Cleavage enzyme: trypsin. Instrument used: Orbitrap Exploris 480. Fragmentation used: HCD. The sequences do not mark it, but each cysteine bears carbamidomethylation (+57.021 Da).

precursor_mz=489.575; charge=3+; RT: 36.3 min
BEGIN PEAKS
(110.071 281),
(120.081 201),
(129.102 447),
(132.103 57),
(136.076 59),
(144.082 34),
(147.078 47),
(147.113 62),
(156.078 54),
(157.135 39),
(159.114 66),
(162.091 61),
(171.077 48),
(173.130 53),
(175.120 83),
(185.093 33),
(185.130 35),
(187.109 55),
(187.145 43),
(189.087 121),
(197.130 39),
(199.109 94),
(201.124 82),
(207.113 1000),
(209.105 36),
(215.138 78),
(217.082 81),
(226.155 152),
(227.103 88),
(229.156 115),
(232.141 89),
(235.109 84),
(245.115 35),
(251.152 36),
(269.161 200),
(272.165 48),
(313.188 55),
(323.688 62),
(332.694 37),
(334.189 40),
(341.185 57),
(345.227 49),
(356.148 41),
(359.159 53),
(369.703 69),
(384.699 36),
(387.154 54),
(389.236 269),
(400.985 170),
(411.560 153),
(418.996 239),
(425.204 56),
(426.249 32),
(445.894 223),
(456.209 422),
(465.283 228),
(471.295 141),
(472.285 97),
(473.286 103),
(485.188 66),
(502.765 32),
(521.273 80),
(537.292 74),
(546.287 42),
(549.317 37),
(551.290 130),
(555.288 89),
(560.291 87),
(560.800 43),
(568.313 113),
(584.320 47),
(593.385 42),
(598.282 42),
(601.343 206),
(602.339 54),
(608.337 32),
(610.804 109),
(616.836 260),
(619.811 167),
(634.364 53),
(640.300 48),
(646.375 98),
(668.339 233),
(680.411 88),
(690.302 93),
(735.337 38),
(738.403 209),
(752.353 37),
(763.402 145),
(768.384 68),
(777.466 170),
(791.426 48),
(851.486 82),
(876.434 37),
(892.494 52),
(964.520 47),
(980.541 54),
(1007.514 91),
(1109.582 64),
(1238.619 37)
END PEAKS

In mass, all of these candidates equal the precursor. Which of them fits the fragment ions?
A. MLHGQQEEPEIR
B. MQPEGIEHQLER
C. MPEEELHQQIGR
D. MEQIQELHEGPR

C

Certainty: 99%
Peak identities:
| m/z | ion |
|---|---|
| 110.071 | immonium H |
| 668.339 | y11++ |
| 445.894 | y11+++ |
| 738.403 | y6 |
| 601.343 | y5 |
| 619.811 | y10++ |
| 610.804 | y10-H2O++ |
| 473.286 | y4 |
| 555.288 | y9++ |
| 232.141 | y2 |
| 175.120 | y1 |
| 851.486 | y7 |
| 369.703 | y6++ |
| 1109.582 | y9 |
| 980.541 | y8 |
| 345.227 | y3 |
| 584.320 | y5-NH3 |
| 546.287 | y9-H2O++ |
| 1238.619 | y10 |
| 426.249 | y7++ |